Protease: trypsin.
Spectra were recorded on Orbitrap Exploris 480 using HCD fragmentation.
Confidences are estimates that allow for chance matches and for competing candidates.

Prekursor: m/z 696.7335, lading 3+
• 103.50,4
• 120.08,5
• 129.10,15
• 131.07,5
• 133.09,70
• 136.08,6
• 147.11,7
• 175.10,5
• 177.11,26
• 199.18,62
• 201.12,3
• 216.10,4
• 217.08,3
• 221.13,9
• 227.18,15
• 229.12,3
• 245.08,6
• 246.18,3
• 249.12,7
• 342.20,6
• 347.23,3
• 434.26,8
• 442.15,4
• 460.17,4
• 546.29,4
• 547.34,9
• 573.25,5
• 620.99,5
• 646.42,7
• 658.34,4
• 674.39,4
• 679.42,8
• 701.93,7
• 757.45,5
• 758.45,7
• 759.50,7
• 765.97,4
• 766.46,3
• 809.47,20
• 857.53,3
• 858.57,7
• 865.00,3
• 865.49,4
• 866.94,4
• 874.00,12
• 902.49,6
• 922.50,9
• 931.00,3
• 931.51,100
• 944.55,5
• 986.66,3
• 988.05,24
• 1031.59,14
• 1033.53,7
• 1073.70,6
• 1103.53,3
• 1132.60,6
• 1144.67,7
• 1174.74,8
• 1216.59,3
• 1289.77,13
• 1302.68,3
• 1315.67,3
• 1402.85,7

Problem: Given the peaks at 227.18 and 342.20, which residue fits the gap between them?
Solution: For a gap of 115.02, the match is aspartate (D), with residue mass 115.03.

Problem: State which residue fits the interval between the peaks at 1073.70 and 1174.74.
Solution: A difference of 101.04 is observed; it matches threonine (T), residue mass 101.05.

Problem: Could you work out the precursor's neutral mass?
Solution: 2087.179 Da = 3 × (m/z − 1.00728).

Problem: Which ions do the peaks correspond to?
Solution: 147.11 = y1 +K, 246.18 = y2 +V, 347.23 = y3 +T, 434.26 = y4 +S, 547.34 = y5 +L, 646.42 = y6 +V, 759.50 = y7 +L, 858.57 = y8 +V, 986.66 = y9 +K, 1073.70 = y10 +S, 1174.74 = y11 +T, 1289.77 = y12 +D, 1402.85 = y13 +L, 701.93 = y13++, 809.47 = y15++ +SQ, 874.00 = y16++ +E, 931.51 = y17++ +D, 988.05 = y18++ +I, 227.18 = b2 +II, 342.20 = b3 +D, 129.10 = y1-H2O, 757.45 = y14-NH3++, 865.00 = y16-H2O++, 865.49 = y16-NH3++, 922.50 = y17-H2O++, 199.18 = a2, 201.12 = LS internal, 216.10 = SQ internal, 217.08 = ES internal, 245.08 = DE internal, 460.17 = DESQ internal

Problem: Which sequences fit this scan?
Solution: IIDESQLDTSKVLVLSTVK (99%)
Probable co-eluting peptide: IDKNANMGIVMDIKEELR, 3+, precursor 697.03. Ions: 229.12 = b2, 546.29 = y4, 902.49 = y7, 1033.53 = y8, 1132.60 = y9